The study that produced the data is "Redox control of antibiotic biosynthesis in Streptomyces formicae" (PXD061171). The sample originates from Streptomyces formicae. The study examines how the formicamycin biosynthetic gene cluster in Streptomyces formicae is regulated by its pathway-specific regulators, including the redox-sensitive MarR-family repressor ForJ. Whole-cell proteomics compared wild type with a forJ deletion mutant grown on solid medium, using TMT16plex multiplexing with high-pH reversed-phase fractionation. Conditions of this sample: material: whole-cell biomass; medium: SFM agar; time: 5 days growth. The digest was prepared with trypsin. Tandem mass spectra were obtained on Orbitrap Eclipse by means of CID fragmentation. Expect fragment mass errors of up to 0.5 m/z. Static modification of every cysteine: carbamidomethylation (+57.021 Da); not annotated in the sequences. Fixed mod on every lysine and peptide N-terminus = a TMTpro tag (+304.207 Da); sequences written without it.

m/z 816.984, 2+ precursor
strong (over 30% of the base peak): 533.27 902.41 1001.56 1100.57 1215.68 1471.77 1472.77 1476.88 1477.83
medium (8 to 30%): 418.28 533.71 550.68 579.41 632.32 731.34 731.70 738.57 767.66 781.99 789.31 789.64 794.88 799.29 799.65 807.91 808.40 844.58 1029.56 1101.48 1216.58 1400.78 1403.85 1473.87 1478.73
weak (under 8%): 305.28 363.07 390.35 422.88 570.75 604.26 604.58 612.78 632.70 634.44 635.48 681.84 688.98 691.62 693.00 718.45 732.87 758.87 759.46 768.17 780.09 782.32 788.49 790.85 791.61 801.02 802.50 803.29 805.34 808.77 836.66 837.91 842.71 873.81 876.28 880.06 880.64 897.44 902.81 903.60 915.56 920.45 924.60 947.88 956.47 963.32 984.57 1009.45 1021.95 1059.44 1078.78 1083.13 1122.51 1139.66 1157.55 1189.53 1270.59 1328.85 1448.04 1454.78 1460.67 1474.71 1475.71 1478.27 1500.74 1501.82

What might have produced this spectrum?
LDVVIANAGISTR (99%)

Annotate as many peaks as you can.
363.07 is y3, 390.35 is a1, 418.28 is b1, 533.27 is y5 or b2, 550.68 is y11(2+), 632.32 is b3, 718.45 is y7, 731.34 is b4, 789.31 is y8, 807.91 is precursor-H2O(2+), 844.58 is b5, 897.44 is b6-H2O, 902.41 is y9, 915.56 is b6, 984.57 is y10-NH3, 1001.56 is y10, 1029.56 is b7, 1100.57 is y11, 1101.48 is y11 13C, 1139.66 is b9-H2O, 1157.55 is b9, 1215.68 is y12, 1216.58 is y12 13C, 1270.59 is b10